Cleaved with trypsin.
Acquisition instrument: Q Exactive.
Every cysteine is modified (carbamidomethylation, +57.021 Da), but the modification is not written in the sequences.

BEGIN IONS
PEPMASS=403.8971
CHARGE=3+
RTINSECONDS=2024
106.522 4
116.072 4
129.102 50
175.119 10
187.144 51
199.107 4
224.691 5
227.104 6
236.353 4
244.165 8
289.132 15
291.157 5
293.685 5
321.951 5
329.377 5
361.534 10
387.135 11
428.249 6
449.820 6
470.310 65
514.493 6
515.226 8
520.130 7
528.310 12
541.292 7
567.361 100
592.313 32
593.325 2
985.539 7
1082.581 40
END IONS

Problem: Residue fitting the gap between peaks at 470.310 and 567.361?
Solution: The residue matching the gap of 97.051 is proline (P), residue mass 97.053.

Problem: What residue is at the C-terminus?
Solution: R, that is, arginine.

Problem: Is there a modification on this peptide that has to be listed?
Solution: No, none to report.

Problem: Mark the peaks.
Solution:
y1: 175.119
internal PEC: 387.135
y7++: 428.249
y4: 470.310
b4: 515.226
y9++: 541.292
y5: 567.361

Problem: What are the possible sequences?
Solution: KPECKPPVVR (99%)

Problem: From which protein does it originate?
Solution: GH02210p (CG12860, Q6NNX6), residues 125 to 134 (not unique: other genes encoding it, 1).